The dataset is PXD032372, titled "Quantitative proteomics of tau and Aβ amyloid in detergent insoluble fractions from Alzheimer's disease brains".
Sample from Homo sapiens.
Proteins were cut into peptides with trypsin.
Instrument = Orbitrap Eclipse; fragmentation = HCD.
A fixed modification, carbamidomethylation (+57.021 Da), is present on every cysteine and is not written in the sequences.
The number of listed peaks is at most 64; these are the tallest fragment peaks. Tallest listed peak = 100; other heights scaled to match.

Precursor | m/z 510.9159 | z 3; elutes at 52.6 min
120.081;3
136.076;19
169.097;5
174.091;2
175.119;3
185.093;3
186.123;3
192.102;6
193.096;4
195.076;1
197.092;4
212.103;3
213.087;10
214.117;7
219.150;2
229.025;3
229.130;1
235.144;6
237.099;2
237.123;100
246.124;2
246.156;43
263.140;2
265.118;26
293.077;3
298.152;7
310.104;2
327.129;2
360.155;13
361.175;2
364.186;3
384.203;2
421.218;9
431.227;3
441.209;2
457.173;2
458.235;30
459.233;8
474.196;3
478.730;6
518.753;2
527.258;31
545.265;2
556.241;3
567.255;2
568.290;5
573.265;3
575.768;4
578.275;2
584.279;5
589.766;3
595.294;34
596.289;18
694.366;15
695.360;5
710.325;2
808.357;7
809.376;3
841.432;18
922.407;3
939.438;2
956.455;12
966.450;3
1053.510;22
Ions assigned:
175.119  y1
246.156  y2
458.235  y4
595.294  y5
298.152  y5(2+)
694.366  y6
841.432  y7
421.218  y7(2+)
956.455  y8
478.730  y8(2+)
1053.510  y9
527.258  y9(2+)
584.279  y10(2+)
265.118  b2
364.186  b3
229.130  y2-17
441.209  y4-17
939.438  y8-17
575.768  y10-17(2+)
237.123  a2
185.093  internal PD-28
186.123  internal VN-28
212.103  internal NP
213.087  internal PD
214.117  internal VN
235.144  internal YV-28
263.140  internal YV
327.129  internal NPD
360.155  internal PDF
384.203  internal FVH
474.196  internal NPDF
120.081  Imm-F
136.076  Imm-Y
Top candidate: TYVNPDFVHPDAR, probability 0.99
Calculated mass: 1529.7263 Da; Precursor error: -0.3 ppm; Intensity explained: 80%; Bonds covered: 10 of 12; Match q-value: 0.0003; Protein's organism: Homo sapiens; Observed mass: 1529.726 Da; Residues whose order the peaks leave open: T1-Y2, P10-D11